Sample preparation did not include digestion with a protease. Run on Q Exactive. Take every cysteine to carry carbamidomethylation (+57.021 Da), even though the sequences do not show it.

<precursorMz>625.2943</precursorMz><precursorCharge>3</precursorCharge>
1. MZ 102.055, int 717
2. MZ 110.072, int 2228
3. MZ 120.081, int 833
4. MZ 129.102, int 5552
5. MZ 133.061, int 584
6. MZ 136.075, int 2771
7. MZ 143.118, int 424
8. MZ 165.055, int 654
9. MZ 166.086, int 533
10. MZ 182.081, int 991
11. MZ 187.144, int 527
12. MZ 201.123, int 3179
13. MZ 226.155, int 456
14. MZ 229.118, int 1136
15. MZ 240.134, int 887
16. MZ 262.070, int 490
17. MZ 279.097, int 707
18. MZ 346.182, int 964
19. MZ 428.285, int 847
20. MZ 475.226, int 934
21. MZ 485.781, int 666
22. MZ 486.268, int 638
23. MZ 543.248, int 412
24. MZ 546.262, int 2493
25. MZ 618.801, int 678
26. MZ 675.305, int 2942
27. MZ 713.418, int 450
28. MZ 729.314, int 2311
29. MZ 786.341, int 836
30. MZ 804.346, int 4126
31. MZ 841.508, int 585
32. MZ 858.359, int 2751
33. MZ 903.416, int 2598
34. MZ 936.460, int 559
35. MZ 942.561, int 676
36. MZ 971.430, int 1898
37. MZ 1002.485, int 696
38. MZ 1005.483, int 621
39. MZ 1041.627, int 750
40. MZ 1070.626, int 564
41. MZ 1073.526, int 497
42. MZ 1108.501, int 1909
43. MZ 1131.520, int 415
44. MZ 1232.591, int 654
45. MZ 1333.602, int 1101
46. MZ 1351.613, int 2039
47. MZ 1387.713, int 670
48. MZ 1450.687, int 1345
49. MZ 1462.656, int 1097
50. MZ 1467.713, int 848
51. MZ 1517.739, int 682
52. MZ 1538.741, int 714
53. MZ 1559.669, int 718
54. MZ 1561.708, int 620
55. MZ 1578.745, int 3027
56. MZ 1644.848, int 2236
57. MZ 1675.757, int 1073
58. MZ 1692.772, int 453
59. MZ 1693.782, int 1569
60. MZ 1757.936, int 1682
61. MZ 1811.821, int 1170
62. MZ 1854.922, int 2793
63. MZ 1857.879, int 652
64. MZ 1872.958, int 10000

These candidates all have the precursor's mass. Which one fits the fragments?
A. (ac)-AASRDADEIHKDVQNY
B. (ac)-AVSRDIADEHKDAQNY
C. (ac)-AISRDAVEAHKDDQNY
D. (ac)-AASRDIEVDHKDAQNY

(ac)-AASRDADEIHKDVQNY, listed as A. Matched b and y ions per candidate: 12 for A, 4 for B, 4 for C and 5 for D.

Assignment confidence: 99%
Labelled peaks:
182.081,y1 +Y
903.416,y7
543.248,b5
729.314,b7 +AD
858.359,b8 +E
971.430,b9 +I
1108.501,b10 +H
618.801,b11^2 +K
1351.613,b12 +D
1450.687,b13 +V
1578.745,b14 +Q
1692.772,b15 +N
279.097,y2-NH3
1333.602,b12-H2O
1561.708,b14-NH3
1675.757,b15-NH3
102.055,immonium E
110.072,immonium H
136.075,immonium Y
Likely also present: DLKEKKEVVEEAENGR, charge 3, m/z 625.00; its peaks: b2 229.118, y3 346.182, y4 475.226, y5 546.262, y6 675.305, y7 804.346, y9 1002.485, y10 1131.520, y12 1387.713, y14 1644.848, y15 1757.936